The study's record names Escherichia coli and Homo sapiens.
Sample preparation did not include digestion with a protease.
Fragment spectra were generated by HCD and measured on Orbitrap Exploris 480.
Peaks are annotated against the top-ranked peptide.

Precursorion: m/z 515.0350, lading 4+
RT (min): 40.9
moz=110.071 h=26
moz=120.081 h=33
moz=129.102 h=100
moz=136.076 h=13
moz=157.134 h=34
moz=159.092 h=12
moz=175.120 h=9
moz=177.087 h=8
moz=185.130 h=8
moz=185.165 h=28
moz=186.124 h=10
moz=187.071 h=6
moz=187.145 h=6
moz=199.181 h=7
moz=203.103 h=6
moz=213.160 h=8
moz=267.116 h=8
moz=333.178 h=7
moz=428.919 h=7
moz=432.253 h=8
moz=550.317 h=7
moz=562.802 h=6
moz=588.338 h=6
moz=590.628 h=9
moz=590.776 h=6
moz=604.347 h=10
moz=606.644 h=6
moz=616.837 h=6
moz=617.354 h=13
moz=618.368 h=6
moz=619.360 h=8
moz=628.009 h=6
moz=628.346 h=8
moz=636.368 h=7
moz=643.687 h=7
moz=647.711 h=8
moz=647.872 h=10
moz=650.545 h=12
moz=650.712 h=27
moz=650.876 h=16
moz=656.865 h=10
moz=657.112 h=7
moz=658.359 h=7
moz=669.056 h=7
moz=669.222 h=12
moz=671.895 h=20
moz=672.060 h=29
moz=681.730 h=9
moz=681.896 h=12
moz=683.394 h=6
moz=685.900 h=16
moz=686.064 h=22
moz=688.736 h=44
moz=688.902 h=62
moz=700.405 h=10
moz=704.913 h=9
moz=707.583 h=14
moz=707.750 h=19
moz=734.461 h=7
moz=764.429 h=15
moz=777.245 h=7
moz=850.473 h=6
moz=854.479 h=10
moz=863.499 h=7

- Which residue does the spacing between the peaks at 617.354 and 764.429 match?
  The residue mass of phenylalanine (F) is 147.068, which matches the gap of 147.075.

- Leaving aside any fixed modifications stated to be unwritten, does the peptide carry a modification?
  None.

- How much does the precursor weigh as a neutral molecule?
  2056.111 Da, where the mass equals 4 times (m/z − 1.00728).

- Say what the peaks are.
  m/z 333.178: y3
m/z 617.354: y6
m/z 764.429: y7
m/z 863.499: y8
m/z 550.317: y10^2
m/z 428.919: y12^3
m/z 643.687: y17^3
m/z 658.359: b5
m/z 187.071: y2-18
m/z 110.071: Imm-H
m/z 120.081: Imm-F
m/z 159.092: Imm-W

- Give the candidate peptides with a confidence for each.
  KTEWLDGKHVVFGKVKEG
Estimated probability: 99%
Other candidates: -